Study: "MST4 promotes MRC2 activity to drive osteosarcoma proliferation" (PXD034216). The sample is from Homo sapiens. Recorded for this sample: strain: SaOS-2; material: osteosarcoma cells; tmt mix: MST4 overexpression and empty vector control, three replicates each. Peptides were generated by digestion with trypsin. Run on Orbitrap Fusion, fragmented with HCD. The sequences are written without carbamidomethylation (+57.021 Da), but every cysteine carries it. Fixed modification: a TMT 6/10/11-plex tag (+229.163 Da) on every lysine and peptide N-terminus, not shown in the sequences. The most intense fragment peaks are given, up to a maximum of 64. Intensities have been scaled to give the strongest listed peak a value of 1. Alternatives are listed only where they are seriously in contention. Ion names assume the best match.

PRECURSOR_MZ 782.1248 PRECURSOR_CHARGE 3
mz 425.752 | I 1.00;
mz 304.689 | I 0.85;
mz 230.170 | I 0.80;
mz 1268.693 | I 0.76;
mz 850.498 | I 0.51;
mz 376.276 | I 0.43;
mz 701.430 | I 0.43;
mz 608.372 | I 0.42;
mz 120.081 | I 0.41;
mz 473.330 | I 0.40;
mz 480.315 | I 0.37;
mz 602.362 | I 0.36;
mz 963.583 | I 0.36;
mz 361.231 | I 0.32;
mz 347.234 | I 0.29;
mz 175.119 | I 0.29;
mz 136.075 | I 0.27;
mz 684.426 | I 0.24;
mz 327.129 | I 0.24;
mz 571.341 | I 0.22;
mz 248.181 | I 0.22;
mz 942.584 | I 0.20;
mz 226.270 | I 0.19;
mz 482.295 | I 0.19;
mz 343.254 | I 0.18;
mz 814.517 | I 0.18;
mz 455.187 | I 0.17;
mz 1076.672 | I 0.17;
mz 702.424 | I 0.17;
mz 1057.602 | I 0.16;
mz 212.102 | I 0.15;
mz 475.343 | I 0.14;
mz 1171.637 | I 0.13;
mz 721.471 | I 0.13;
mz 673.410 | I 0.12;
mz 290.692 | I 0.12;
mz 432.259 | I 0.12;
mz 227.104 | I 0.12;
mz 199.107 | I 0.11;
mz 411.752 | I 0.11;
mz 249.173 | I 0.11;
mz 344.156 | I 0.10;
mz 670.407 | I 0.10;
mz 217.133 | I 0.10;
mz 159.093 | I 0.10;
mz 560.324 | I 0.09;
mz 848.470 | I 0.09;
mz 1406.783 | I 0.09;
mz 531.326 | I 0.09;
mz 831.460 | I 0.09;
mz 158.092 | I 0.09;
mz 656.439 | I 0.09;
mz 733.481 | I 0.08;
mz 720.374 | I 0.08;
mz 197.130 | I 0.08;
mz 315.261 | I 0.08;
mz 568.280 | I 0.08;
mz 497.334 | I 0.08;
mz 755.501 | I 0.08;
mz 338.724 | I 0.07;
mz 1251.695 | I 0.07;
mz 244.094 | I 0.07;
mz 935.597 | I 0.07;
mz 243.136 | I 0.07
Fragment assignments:
175.119	y1+
432.259	y4+
531.326	y5+
602.362	y6+
701.430	y7+
814.517	y8+
1057.602	y10+
1171.637	y11+
1268.693	y12+
343.254	b1+
480.315	b2+
608.372	b3+
304.689	b3++
361.231	b4++
850.498	b5+
425.752	b5++
963.583	b6+
482.295	b6++
1076.672	b7+
158.092	y1-NH3+
315.261	a1+
212.102	int PN
243.136	int IE
244.094	int DQ
327.129	int PND
455.187	int PNDQ
230.170	whole tag
Suggested sequence: IHQIELIPNDQLVAVISGR
Probability correct: 99%
Modifications: only the fixed ones; Formula: C102[13C]4H179N28[15N]O30; Calculated mass: 2343.3477 Da; Error: +2.1 ppm; Explained intensity: 61%; Backbone bonds with an ion: 15 of 18; Species: Homo sapiens; Neutral mass: 2343.353 Da; Residues the ladder does not order: D10-Q11, I16-G18